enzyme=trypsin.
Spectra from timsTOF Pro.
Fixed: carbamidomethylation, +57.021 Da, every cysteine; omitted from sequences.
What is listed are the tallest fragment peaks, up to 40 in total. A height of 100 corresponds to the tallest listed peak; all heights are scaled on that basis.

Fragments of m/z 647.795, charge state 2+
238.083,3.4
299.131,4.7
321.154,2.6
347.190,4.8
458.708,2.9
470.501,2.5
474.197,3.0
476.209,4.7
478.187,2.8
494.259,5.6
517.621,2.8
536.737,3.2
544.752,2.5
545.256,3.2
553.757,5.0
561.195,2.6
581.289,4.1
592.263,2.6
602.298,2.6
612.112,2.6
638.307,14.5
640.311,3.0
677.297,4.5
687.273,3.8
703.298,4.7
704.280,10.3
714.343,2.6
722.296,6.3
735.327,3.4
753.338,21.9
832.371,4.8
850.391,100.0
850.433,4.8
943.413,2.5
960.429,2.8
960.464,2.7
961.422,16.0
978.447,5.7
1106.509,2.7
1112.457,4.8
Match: STQQPDGSFAEK (confidence 99%)
Chemical formula: C54H83N15O22 | Explained intensity: 69% | Bond coverage: 8 of 11 | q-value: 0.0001 | Protein: Complement component 5 (c5, A0A8C9XJE4) | Stretches of unproven order: S1-T2, A10-K12
What each peak is: 347.190 y3, 494.259 y4, 581.289 y5, 638.307 y6, 753.338 y7, 850.391 y8, 978.447 y9, 1106.509 y10, 553.757 y10++, 735.327 y7-H2O, 832.371 y8-H2O, 960.429 y9-H2O, 961.422 y9-NH3, 544.752 y10-H2O++, 299.131 b3-H2O, 545.256 y10-H2O++ isotope